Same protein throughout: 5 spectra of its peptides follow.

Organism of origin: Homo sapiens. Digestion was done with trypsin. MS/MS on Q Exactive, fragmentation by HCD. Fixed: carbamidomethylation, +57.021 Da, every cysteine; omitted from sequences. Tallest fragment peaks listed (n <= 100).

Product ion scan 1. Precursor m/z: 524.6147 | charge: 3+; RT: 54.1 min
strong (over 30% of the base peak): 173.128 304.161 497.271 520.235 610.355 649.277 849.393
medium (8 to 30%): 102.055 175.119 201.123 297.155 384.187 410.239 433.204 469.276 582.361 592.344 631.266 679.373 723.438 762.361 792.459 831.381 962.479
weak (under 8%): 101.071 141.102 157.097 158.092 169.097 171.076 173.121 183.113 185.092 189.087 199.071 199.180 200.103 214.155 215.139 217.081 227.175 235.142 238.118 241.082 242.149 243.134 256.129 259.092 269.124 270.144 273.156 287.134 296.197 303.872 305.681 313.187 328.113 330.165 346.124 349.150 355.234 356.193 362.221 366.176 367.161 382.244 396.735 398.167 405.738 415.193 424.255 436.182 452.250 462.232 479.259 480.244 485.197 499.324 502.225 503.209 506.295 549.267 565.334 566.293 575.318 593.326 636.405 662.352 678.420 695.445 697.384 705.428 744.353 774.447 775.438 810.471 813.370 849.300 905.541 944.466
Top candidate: SPAQILISLESEER
Posterior probability: 99%
Fragment matches:
| m/z | ion |
|---|---|
| 649.277 | y5 |
| 520.235 | y4 |
| 849.393 | y7 |
| 497.271 | b5 |
| 610.355 | b6 |
| 304.161 | y2 |
| 173.128 | int IS-CO |
| 384.187 | b4 |
| 762.361 | y6 |
| 631.266 | y5-H2O |
| 175.119 | y1 |
| 297.155 | int PAQ |
| 792.459 | b8-H2O |
| 102.055 | imm(E) |
| 201.123 | int IS |
| 962.479 | y8 |
| 723.438 | b7 |
| 433.204 | y3 |
| 831.381 | y7-H2O |
| 592.344 | b6-H2O |
| 582.361 | a6 |
| 469.276 | a5 |
| 410.239 | int PAQI |
| 810.471 | b8 |
| 479.259 | b5-H2O |
| 480.244 | b5-NH3 |
| 593.326 | b6-NH3 |
| 243.134 | int LE |
| 287.134 | y2-NH3 |
| 215.139 | int LE-CO |
| 185.092 | b2 |
| 183.113 | int IS-H2O |
| 503.209 | y4-NH3 |
| 256.129 | b3 |
| 199.071 | int ES-H2O |
| 200.103 | int AQ |
| 217.081 | int ES |
| 502.225 | y4-H2O |
| 415.193 | y3-H2O |
| 330.165 | int SLE |
| 705.428 | b7-H2O |
| 158.092 | y1-NH3 |
| 944.466 | y8-H2O |
| 189.087 | int ES-CO |
| 355.234 | int QIL |
| 157.097 | a2 |
| 636.405 | int PAQILI |
| 328.113 | int ESE-H2O |
| 313.187 | int AQI |
| 744.353 | y6-H2O |
| 227.175 | int IL |
| 367.161 | b4-NH3 |
| 366.176 | b4-H2O |
| 199.180 | int IL-CO |
| 242.149 | int QI |
| 346.124 | int ESE |
| 169.097 | int PA |
| 101.071 | imm(Q) |
| 905.541 | b9-H2O |
| 214.155 | int QI-CO |
| 259.092 | int EE |
| 241.082 | int EE-H2O |
| 356.193 | a4 |
| 238.118 | b3-H2O |
| 695.445 | a7 |
| 141.102 | int PA-CO |

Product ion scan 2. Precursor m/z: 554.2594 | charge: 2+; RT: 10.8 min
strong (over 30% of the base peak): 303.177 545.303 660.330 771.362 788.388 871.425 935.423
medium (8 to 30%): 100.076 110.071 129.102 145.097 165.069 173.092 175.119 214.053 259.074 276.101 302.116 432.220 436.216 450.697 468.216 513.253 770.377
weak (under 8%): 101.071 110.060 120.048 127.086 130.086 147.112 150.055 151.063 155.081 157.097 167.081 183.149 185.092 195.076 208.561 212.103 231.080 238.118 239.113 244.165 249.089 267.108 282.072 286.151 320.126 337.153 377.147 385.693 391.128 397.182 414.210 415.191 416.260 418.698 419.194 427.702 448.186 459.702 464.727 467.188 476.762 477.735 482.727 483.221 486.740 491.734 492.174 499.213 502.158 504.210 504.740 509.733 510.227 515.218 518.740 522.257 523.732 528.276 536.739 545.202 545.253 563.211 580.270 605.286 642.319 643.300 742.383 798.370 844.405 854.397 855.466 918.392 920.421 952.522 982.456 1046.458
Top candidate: ATM(ox)QDLEQR
Posterior probability: 99%
Fragment matches:
| m/z | ion |
|---|---|
| 788.388 | y6 |
| 660.330 | y5 |
| 545.303 | y4 |
| 303.177 | y2 |
| 771.362 | y6-NH3 |
| 935.423 | y7 |
| 871.425 | y7-CH4SO |
| 432.220 | y3 |
| 145.097 | a2 |
| 468.216 | y7^2 |
| 175.119 | y1 |
| 436.216 | y7-CH4SO^2 |
| 173.092 | b2 |
| 302.116 | b3-H2O |
| 276.101 | int M(ox)Q |
| 770.377 | y6-H2O |
| 545.253 | precursor-H2O^2 |
| 518.740 | y8^2 |
| 486.740 | y8-CH4SO^2 |
| 391.128 | int M(ox)QD |
| 249.089 | int TM(ox) |
| 286.151 | y2-NH3 |
| 459.702 | y7-NH3^2 |
| 320.126 | b3 |
| 510.227 | y8-NH3^2 |
| 522.257 | precursor-CH4SO^2 |
| 643.300 | y5-NH3 |
| 101.071 | imm(Q) |
| 563.211 | b5 |
| 231.080 | int TM(ox)-H2O |
| 918.392 | y7-NH3 |
| 415.191 | y3-NH3 |
| 414.210 | y3-H2O |
| 155.081 | b2-H2O |
| 385.693 | y6-H2O^2 |
| 377.147 | int TM(ox)Q |
| 545.202 | b5-H2O |
| 642.319 | y5-H2O |
| 492.174 | int TM(ox)QD |
| 528.276 | y4-NH3 |
| 499.213 | b5-CH4SO |
| 448.186 | b4 |
| 504.210 | int M(ox)QDL |
| 509.733 | y8-H2O^2 |

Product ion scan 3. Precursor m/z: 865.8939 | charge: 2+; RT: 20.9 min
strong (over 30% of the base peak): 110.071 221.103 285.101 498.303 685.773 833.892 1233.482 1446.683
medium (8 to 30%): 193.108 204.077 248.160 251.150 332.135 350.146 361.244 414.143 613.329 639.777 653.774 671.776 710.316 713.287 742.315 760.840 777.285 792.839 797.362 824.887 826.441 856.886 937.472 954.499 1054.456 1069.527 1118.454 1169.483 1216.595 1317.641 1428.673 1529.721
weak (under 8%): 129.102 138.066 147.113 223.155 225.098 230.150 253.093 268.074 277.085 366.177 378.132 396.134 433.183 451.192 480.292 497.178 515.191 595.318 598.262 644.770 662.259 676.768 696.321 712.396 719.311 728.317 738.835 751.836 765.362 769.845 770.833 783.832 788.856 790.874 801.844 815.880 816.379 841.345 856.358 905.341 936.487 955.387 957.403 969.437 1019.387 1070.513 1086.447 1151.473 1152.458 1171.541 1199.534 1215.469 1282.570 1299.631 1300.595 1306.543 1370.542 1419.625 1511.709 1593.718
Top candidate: HM(ox)ETFDQNVDHITK
Posterior probability: 99%
Fragment matches:
| m/z | ion |
|---|---|
| 110.071 | imm(H) |
| 833.892 | precursor-CH4SO^2 |
| 685.773 | b11^2 |
| 1233.482 | b10 |
| 498.303 | y4 |
| 1446.683 | y12 |
| 285.101 | b2 |
| 221.103 | b2-CH4SO |
| 1169.483 | b10-CH4SO |
| 1317.641 | y11 |
| 248.160 | y2 |
| 954.499 | y8 |
| 1216.595 | y10 |
| 777.285 | b6 |
| 613.329 | y5 |
| 1069.527 | y9 |
| 361.244 | y3 |
| 1529.721 | y13-CH4SO |
| 856.886 | precursor-H2O^2 |
| 713.287 | b6-CH4SO |
| 742.315 | b12^2 |
| 251.150 | int HI |
| 1428.673 | y12-H2O |
| 797.362 | y13^2 |
| 1118.454 | b9 |
| 792.839 | b13^2 |
| 350.146 | b3-CH4SO |
| 937.472 | y8-NH3 |
| 414.143 | b3 |
| 1054.456 | b9-CH4SO |
| 826.441 | y7 |
| 1306.543 | b11-CH4SO |
| 1593.718 | y13 |
| 1019.387 | b8 |
| 223.155 | int HI-CO |
| 765.362 | y13-CH4SO^2 |
| 147.113 | y1 |
| 515.191 | b4 |
| 783.832 | b13-H2O^2 |
| 1370.542 | b11 |
| 225.098 | int DH-CO |
| 277.085 | int M(ox)E |
| 712.396 | y6 |
| 129.102 | y1-H2O |
| 253.093 | int DH |
| 676.768 | b11-H2O^2 |
| 905.341 | b7 |
| 366.177 | int DHI |
| 662.259 | b5 |
| 936.487 | y8-H2O |
| 955.387 | b8-CH4SO |
| 396.134 | b3-H2O |
| 451.192 | b4-CH4SO |
| 480.292 | y4-H2O |
| 497.178 | b4-H2O |
| 1215.469 | b10-H2O |
| 1299.631 | y11-H2O |
| 841.345 | b7-CH4SO |
| 598.262 | b5-CH4SO |
| 1419.625 | b12-CH4SO |
| 230.150 | y2-H2O |
| 378.132 | int M(ox)ET |
| 595.318 | y5-H2O |
| 788.856 | y13-NH3^2 |

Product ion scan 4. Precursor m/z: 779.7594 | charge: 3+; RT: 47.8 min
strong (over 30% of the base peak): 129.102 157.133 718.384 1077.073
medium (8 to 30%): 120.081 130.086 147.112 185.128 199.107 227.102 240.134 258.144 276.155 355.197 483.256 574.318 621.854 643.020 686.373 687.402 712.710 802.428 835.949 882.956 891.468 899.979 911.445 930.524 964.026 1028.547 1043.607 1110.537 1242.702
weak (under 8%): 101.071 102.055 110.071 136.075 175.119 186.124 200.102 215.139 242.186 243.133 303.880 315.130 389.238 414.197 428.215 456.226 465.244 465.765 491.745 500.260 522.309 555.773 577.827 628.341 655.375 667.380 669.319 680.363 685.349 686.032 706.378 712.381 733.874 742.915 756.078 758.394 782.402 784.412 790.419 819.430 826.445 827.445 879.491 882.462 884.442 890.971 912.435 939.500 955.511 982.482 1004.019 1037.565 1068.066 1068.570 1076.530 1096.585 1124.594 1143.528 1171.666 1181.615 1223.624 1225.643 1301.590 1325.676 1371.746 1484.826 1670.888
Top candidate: ALPEKQGEIEAQIKDLGQLEK
Posterior probability: 99%
Fragment matches:
| m/z | ion |
|---|---|
| 718.384 | y19^3 |
| 129.102 | y1-H2O |
| 157.133 | a2 |
| 1077.073 | y19^2 |
| 930.524 | y8 |
| 802.428 | y7 |
| 227.102 | int PE |
| 835.949 | y15^2 |
| 964.026 | y17^2 |
| 355.197 | int PEK |
| 899.979 | y16^2 |
| 147.112 | y1 |
| 891.468 | y16-NH3^2 |
| 687.402 | y6 |
| 185.128 | b2 |
| 1043.607 | y9 |
| 621.854 | y11^2 |
| 199.107 | int PE-CO |
| 276.155 | y2 |
| 258.144 | y2-H2O |
| 483.256 | int PEKQ |
| 574.318 | y5 |
| 1242.702 | y11 |
| 1028.547 | y18^2 |
| 130.086 | y1-NH3 |
| 686.373 | y12^2 |
| 669.319 | int PEKQGE |
| 1068.570 | y19-NH3^2 |
| 890.971 | y16-H2O^2 |
| 389.238 | y3 |
| 465.765 | y8^2 |
| 1171.666 | y10 |
| 1371.746 | y12 |
| 102.055 | imm(E) |
| 101.071 | imm(Q) |
| 243.133 | int EI |
| 756.078 | y20^3 |
| 784.412 | y7-H2O |
| 742.915 | y13^2 |
| 955.511 | y17-NH3^2 |
| 522.309 | y9^2 |
| 414.197 | int DLGQ |
| 1670.888 | y15 |
| 667.380 | b6 |
| 242.186 | int IK |
| 200.102 | int AQ |
| 215.139 | int EI-CO |
| 315.130 | int QGE |
| 577.827 | y10-NH3^2 |
| 1068.066 | y19-H2O^2 |
| 686.032 | y18^3 |
| 1484.826 | y13 |
| 428.215 | int QGEI |

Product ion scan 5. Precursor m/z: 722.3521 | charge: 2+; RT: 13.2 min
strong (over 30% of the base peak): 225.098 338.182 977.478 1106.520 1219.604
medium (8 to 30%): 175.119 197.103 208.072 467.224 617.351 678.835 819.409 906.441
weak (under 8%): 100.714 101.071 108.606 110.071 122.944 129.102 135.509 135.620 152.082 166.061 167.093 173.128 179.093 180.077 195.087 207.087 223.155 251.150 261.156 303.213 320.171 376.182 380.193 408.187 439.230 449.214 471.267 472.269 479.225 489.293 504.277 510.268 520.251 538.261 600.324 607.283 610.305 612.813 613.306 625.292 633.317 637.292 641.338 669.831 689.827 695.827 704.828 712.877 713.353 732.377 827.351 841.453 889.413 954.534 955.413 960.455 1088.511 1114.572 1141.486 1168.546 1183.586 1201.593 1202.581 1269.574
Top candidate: SHLEASSDQWKR
Posterior probability: 99%
Fragment matches:
| m/z | ion |
|---|---|
| 225.098 | b2 |
| 1219.604 | y10 |
| 1106.520 | y9 |
| 977.478 | y8 |
| 338.182 | b3 |
| 906.441 | y7 |
| 617.351 | y4 |
| 467.224 | b4 |
| 175.119 | y1 |
| 678.835 | y11^2 |
| 197.103 | a2 |
| 819.409 | y6 |
| 538.261 | b5 |
| 1088.511 | y9-H2O |
| 110.071 | imm(H) |
| 713.353 | precursor-H2O^2 |
| 320.171 | b3-H2O |
| 610.305 | y10^2 |
| 251.150 | int HL |
| 827.351 | b8 |
| 472.269 | y3-NH3 |
| 1202.581 | y10-NH3 |
| 207.087 | b2-H2O |
| 732.377 | y5 |
| 303.213 | y2 |
| 625.292 | b6 |
| 439.230 | a4 |
| 489.293 | y3 |
| 1201.593 | y10-H2O |
| 223.155 | int HL-CO |
| 1141.486 | b10 |
| 955.413 | b9 |
| 960.455 | y8-NH3 |
| 1269.574 | b11 |
| 607.283 | b6-H2O |
| 510.268 | a5 |
| 380.193 | int HLE |
| 600.324 | y4-NH3 |
| 449.214 | b4-H2O |
| 101.071 | imm(Q) |
| 889.413 | y7-NH3 |
| 669.831 | y11-H2O^2 |
| 520.251 | b5-H2O |

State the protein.
Dystrophin (DMD, P11532).